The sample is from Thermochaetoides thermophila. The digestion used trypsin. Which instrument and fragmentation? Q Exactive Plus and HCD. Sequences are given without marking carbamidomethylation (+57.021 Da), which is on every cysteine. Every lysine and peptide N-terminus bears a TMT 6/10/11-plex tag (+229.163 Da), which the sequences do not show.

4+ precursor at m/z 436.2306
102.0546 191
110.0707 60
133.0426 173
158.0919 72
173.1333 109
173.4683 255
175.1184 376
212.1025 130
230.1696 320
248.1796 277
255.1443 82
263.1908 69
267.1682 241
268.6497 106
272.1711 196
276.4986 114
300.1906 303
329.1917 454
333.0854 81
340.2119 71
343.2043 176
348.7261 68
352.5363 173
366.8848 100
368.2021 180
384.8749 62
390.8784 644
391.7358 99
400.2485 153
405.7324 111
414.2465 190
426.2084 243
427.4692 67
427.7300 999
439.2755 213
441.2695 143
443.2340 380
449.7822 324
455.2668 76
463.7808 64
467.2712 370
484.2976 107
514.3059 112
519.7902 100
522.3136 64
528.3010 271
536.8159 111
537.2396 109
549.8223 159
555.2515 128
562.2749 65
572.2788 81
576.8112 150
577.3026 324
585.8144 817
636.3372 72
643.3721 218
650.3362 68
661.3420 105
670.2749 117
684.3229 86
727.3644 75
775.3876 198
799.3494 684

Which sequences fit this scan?
RRPGMVEDENGPR
Estimated confidence: near certain, 99%

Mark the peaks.
102.0546,imm E
158.0919,y1-NH3
175.1184,y1
230.1696,cleaved tag
255.1443,y2-NH3
272.1711,y2
276.4986,b5+++
329.1917,y3
340.2119,b4-NH3++
348.7261,b4++
352.5363,b7+++
390.8784,b8+++
405.7324,b5-NH3++
414.2465,b5++
426.2084,y4-NH3
443.2340,y4
455.2668,b6-NH3++
463.7808,b6++
519.7902,b7-NH3++
528.3010,b7++
555.2515,y5-NH3
572.2788,y5
576.8112,b8-H2O++
577.3026,b8-NH3++
585.8144,b8++
650.3362,b9++
670.2749,y6-NH3
775.3876,b12-H2O++

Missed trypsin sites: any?
The enzyme failed to cut after R1, giving a count of 1.